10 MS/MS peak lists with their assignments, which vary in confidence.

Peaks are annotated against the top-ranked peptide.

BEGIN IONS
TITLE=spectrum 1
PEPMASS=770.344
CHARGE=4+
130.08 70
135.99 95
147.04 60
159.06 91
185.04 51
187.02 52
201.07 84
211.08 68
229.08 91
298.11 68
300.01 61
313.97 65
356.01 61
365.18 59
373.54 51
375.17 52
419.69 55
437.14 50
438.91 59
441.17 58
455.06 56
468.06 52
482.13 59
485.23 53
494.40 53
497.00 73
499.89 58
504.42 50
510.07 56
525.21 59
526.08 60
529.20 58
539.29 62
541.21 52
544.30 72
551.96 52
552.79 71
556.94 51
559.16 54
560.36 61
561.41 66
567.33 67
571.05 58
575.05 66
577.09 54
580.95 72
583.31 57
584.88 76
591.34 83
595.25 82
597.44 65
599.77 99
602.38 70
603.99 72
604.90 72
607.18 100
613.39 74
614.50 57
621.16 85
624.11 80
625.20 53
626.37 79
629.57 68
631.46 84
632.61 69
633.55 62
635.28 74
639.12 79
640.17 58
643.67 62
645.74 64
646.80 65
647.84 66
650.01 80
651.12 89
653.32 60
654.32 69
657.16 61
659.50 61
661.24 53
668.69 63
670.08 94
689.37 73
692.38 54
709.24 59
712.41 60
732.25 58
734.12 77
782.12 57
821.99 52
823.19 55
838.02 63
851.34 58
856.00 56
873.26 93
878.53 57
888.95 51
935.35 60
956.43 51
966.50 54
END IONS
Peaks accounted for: no assignments
Ranked matches: unidentified
Precursor neutral mass: 3077.347 Da

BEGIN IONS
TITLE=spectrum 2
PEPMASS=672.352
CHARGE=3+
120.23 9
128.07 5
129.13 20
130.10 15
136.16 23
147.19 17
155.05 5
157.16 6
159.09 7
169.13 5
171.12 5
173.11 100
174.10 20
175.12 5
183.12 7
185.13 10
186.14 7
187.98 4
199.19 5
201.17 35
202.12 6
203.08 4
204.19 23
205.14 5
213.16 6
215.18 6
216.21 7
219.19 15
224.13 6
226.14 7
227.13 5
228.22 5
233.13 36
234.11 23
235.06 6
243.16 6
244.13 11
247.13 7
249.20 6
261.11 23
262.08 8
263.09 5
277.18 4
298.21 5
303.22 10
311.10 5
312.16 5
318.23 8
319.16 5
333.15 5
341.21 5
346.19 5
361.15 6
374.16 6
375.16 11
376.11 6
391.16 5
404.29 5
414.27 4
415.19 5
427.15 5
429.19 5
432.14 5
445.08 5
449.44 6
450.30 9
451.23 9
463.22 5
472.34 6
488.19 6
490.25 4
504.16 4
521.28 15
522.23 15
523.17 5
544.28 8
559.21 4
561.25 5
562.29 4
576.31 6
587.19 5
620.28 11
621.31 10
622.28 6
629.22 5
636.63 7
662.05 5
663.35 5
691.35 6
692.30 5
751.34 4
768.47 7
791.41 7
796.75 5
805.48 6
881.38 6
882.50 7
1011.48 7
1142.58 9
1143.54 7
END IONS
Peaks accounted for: immonium F 120.23 | y1-H2O 129.13 | y1 147.19 | b3++ 173.11 | a2 or y3++ 204.19 | b4 432.14 | y10++ 544.28
Ranked matches:
1. KCISCVIT(ph)PPKGSTLIFK - 55%
2. KCISCVITPPKGS(ph)TLIFK - 10%
3. none of these - 35%
Localization is not certain.
Precursor neutral mass: 2014.034 Da

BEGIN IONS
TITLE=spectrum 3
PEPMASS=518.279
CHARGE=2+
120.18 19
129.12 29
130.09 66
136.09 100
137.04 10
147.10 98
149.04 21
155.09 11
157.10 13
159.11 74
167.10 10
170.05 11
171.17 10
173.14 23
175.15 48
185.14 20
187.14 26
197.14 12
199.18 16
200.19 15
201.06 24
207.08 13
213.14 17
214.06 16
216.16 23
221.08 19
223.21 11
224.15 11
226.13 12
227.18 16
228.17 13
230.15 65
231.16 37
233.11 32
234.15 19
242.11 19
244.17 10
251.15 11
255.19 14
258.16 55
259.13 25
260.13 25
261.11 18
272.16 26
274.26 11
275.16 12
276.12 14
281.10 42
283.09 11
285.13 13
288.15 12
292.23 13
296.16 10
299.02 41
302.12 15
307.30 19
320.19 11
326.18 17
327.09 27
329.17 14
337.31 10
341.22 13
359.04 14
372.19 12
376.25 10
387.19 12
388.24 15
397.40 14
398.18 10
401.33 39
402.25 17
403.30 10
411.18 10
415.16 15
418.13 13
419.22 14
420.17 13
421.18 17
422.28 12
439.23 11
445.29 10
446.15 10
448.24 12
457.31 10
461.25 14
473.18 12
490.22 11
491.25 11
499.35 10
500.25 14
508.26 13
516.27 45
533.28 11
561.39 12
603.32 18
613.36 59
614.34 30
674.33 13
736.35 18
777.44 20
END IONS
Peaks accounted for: no assignments
Ranked matches: none found
Precursor neutral mass: 1034.543 Da

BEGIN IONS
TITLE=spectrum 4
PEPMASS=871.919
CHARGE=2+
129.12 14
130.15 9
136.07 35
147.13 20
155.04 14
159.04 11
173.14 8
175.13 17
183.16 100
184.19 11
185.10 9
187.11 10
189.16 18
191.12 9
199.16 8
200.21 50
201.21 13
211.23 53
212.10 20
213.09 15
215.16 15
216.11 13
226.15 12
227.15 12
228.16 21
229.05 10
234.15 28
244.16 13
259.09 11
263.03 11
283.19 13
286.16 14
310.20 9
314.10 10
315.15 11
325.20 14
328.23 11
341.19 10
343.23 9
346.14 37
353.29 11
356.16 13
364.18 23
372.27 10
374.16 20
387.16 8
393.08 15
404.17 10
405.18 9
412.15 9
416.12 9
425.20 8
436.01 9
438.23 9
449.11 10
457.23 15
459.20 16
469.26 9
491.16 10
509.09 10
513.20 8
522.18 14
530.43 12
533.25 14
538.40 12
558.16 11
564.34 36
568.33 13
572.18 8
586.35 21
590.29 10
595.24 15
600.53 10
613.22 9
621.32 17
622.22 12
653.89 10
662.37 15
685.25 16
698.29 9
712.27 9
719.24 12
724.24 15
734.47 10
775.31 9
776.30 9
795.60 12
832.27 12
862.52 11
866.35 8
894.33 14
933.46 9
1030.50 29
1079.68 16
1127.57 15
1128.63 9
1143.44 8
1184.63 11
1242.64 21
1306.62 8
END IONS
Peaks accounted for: no assignments
Ranked matches: none found
Precursor neutral mass: 1741.823 Da

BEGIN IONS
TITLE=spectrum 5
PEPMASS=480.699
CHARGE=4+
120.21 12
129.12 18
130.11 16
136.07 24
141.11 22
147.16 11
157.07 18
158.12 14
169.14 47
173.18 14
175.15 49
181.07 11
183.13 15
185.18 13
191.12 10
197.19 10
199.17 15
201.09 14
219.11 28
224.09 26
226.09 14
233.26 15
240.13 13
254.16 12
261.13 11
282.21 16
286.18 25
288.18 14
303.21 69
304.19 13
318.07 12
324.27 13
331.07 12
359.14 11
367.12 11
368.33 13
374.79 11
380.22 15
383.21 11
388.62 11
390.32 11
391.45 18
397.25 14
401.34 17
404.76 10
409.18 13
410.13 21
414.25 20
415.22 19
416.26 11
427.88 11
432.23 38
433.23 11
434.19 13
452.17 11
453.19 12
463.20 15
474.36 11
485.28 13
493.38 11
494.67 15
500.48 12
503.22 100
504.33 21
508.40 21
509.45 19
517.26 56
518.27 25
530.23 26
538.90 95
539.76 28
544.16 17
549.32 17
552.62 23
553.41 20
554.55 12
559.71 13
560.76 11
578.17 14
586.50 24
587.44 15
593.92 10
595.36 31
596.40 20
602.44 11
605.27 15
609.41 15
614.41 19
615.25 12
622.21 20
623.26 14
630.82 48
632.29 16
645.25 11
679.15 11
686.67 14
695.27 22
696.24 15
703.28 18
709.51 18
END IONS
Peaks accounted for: y1 147.16 | b2 286.18 | b3 383.21 | y4-H3PO4 432.23 | y4-H3PO4 isotope 433.23 | y10-H3PO4++ 503.22 | y4 530.23 | y11-H3PO4++ 538.90
Ranked matches:
1. ERPSEM(ox)AADDGQSTTT(ph)K - 60%
2. ERPSEM(ox)AADDGQSTT(ph)TK - 25%
3. ERPSEM(ox)AADDGQST(ph)TTK - 10%
Localization is not certain.
Precursor neutral mass: 1918.767 Da

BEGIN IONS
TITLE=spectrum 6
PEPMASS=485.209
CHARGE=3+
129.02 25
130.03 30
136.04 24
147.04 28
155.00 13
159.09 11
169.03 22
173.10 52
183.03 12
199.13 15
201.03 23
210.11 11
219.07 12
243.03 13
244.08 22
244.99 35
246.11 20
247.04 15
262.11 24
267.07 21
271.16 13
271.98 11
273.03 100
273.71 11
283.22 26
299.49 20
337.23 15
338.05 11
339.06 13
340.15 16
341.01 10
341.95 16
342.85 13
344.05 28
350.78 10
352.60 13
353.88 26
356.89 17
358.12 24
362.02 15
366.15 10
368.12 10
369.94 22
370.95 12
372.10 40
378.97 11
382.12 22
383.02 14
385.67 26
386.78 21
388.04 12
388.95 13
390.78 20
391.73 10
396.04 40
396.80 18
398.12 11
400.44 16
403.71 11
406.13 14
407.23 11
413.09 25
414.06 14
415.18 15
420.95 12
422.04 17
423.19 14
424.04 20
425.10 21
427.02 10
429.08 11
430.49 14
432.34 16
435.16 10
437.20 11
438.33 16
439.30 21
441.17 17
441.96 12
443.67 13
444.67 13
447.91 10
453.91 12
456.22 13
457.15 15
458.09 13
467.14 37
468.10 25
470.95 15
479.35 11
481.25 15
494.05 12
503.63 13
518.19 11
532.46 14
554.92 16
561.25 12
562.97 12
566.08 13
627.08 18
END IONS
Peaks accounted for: no assignments
Ranked matches: unknown
Precursor neutral mass: 1452.605 Da

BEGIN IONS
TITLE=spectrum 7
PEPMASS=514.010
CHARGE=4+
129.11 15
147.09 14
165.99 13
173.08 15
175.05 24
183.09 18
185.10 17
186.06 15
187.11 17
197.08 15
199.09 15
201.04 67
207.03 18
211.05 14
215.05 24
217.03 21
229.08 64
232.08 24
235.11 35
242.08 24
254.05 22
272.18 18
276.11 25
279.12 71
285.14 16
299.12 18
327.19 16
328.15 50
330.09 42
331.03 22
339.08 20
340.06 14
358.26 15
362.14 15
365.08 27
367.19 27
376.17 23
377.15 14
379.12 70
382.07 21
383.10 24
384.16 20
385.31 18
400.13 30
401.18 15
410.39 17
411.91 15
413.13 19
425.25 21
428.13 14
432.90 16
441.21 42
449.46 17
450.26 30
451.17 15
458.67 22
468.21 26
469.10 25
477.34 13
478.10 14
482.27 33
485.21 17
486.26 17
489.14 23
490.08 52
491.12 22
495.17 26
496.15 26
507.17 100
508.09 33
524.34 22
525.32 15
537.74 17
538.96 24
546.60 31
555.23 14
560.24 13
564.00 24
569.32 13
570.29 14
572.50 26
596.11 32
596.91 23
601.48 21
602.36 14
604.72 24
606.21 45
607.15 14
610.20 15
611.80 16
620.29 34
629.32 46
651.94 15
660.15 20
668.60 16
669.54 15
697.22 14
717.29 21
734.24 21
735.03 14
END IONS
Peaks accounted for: no assignments
Ranked matches: unassigned
Precursor neutral mass: 2052.011 Da

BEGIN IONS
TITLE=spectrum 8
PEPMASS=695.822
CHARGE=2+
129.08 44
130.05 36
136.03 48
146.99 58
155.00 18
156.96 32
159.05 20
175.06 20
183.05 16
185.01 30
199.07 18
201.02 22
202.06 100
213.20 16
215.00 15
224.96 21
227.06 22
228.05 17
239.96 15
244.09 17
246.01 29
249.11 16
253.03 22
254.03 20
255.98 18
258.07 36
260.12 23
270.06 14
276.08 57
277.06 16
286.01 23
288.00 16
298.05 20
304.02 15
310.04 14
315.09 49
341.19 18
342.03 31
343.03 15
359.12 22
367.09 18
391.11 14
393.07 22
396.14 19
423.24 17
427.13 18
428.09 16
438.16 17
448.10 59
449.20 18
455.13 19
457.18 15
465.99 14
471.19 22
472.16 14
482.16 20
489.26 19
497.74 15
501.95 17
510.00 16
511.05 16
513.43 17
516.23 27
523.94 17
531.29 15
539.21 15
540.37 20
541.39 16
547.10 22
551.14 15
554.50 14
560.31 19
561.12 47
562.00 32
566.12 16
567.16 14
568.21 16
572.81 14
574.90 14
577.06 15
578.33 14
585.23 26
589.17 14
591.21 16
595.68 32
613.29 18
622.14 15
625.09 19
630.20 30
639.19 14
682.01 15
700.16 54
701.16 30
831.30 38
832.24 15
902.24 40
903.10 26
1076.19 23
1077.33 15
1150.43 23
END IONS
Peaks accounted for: no assignments
Ranked matches: unidentified
Precursor neutral mass: 1389.629 Da

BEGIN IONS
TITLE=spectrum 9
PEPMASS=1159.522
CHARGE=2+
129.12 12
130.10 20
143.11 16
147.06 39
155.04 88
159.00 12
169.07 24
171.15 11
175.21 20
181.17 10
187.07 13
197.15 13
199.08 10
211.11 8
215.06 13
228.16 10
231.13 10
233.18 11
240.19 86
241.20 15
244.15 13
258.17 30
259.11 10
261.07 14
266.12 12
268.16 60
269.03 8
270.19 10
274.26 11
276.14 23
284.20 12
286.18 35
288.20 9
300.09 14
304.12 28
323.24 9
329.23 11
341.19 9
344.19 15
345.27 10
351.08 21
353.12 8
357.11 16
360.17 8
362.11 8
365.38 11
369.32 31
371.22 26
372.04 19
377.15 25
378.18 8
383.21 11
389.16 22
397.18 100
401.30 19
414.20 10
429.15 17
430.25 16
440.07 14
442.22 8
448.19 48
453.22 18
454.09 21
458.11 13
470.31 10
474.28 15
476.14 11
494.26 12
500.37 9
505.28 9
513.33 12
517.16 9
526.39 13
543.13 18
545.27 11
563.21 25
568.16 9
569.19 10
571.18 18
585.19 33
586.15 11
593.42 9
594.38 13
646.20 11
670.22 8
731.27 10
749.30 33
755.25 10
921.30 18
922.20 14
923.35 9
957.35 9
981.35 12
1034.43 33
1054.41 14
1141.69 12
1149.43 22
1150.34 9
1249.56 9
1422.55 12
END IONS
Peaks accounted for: no assignments
Ranked matches: not identified
Precursor neutral mass: 2317.029 Da

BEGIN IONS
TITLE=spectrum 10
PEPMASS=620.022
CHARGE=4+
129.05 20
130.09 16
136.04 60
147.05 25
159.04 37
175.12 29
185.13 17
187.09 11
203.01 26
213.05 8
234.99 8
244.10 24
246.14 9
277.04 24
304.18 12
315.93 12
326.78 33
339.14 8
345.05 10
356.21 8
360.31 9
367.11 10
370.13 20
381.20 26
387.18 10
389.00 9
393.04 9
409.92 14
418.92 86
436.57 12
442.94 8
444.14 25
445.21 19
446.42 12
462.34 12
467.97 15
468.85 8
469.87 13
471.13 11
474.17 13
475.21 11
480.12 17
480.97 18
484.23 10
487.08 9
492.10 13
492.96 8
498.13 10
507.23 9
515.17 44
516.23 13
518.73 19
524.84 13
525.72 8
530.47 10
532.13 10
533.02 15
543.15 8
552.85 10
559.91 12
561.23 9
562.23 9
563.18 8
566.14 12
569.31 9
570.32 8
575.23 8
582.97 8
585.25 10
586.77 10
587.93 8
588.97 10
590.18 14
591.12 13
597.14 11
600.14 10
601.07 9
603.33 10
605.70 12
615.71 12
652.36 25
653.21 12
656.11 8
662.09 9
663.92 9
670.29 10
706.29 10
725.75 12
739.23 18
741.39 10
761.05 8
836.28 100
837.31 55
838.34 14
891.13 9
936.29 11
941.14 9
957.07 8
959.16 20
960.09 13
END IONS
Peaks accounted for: no assignments
Ranked matches: unknown
Precursor neutral mass: 2476.059 Da

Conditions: The sample comes from Mus musculus. MS/MS acquired on Orbitrap Fusion Lumos. The fragment scans are low resolution (about ±0.5 m/z).